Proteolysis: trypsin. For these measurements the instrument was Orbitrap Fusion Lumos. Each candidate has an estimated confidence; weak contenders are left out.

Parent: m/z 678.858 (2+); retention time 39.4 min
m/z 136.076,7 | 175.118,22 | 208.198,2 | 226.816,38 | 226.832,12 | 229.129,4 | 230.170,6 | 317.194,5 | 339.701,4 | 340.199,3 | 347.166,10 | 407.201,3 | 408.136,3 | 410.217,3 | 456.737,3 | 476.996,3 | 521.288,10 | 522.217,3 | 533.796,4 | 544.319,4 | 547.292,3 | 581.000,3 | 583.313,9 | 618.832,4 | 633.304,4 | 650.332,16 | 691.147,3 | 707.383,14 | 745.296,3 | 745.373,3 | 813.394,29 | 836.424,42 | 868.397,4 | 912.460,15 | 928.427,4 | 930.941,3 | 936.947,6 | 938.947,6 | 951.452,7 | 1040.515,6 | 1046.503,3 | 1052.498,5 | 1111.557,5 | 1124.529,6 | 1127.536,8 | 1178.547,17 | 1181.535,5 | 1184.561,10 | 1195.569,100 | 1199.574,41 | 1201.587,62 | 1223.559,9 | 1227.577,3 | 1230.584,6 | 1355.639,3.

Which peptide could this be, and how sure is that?
1. [TMTpro]-TDEYVQAAR	secure, 99%

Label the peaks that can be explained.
{"175.118": "y1", "317.194": "y3", "544.319": "y5", "707.383": "y6", "836.424": "y7", "951.452": "y8", "521.288": "b2", "650.332": "b3", "813.394": "b4", "912.460": "b5", "1040.515": "b6", "1111.557": "b7", "229.129": "y2-NH3", "408.136": "internal DEY", "136.076": "Imm-Y"}

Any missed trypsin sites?
Missed cleavages: none.

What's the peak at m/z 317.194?
The peak at m/z 317.194 comes from y3, that is, the last 3 residues (AAR), charge 1+.